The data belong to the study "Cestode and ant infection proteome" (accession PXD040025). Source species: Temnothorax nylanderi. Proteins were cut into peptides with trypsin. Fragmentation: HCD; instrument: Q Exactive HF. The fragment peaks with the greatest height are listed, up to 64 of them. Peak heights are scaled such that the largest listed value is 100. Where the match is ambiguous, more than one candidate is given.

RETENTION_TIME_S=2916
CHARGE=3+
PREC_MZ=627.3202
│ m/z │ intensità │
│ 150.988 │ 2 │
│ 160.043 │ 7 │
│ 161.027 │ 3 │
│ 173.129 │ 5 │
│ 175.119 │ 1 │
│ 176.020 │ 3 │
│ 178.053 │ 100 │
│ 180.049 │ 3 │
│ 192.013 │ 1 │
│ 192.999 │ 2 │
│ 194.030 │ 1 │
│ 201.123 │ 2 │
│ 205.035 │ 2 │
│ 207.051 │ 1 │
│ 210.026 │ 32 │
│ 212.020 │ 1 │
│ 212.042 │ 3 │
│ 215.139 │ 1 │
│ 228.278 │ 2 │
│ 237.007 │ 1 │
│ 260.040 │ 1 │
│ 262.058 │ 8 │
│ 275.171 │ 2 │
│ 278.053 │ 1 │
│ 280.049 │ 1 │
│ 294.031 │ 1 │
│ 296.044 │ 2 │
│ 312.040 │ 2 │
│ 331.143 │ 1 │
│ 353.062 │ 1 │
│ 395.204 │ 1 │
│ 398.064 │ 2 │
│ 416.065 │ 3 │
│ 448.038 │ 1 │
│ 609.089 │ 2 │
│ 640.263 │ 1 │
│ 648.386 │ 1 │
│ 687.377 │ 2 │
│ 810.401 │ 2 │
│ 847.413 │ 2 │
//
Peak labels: 275.171 y3, 687.377 y7, 847.413 y8, 201.123 y2-NH3
Rank 1: (cam)-EIVHLQAGQC(cam)GNQIGAK
Reliability: 0.10
Other possibilities: (cam)-EIVHIQAGQC(cam)GNQIGAK (prob. 0.10); EIVH(cam)LQAGQC(cam)GNQIGAK (prob. 0.10); other (prob. 0.70)
Neutral mass: 1878.939 Da